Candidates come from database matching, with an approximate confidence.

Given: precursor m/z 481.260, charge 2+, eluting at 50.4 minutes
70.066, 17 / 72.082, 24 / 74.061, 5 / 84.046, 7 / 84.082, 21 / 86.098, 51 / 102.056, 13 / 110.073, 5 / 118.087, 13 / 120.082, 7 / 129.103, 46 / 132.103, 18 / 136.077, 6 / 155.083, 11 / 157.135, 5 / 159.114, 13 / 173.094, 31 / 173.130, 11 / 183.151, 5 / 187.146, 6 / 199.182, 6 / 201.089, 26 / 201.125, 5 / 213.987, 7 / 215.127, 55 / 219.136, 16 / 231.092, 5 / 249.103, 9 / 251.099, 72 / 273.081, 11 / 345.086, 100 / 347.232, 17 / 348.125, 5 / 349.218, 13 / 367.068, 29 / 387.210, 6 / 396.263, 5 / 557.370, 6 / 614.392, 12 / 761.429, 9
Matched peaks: y1+ (132.103) | y2+ (219.136) | y3+ (347.232) | y5+ (557.370) | y6+ (614.392) | y7+ (761.429) | b2+ (201.089) | b3+ (348.125) | y2-H2O+ (201.125) | a2+ (173.094) | internal GPIK (396.263) | immonium P (70.066) | immonium E-H2O (84.046) | immonium K-NH3 (84.082) | immonium L/I (86.098) | immonium E (102.056)
Ranking:
#1 AEM[+15.9949]GPIKSL | 0.99
PTMs: oxidation on M3 | Molecular formula: C41H72N10O14S | Intensity explained: 36% | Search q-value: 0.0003 | Protein match: Sodium channel protein type 5 subunit alpha (SCN5A, Q14524) | Protein positions: 1294-1302 | Stretches of unproven order: A1-E2, P5-I6

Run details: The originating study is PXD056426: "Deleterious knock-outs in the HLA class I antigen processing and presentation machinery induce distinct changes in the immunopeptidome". Sample from Homo sapiens. Conditions of this sample: strain: HAP1; material: cultured cells; extract: HLA class I immunopeptides (W6/32 immunoprecipitation). No protease digestion was performed before the peptides were measured. Fragmentation by HCD; spectra measured on Q Exactive HF.